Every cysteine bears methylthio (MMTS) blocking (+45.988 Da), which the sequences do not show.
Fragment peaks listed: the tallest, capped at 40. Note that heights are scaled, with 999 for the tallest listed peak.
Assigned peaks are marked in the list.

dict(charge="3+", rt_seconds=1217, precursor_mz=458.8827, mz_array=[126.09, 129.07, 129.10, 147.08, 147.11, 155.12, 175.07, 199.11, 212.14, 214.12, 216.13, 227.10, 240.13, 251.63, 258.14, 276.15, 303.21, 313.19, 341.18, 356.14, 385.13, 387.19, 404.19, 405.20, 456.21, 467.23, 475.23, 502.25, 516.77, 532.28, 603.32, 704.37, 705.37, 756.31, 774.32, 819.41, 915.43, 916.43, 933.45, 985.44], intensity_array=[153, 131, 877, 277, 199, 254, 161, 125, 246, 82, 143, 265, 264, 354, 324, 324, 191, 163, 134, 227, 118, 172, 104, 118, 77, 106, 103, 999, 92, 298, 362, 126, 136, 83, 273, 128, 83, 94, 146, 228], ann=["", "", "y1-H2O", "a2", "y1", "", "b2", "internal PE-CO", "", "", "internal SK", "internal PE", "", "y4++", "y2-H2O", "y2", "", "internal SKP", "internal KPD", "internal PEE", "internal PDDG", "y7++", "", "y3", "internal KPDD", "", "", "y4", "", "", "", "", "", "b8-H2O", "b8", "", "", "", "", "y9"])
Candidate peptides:
1) SSSKPDDGVPEEK - 99%
PTMs: none
Chemical formula: C56H91N15O25
Matched intensity: 65%
From protein: Uncharacterized protein (AXG93_4129s1180, A0A176VES5)
Taxon: Marchantia polymorpha
Precursor neutral mass: 1373.626 Da
Order taken from the database: S3-K4, P5-D6, D7-G8

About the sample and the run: The sample was sourced from Marchantia polymorpha. Proteolysis: trypsin. MS/MS on Orbitrap Exploris 480, fragmentation by HCD.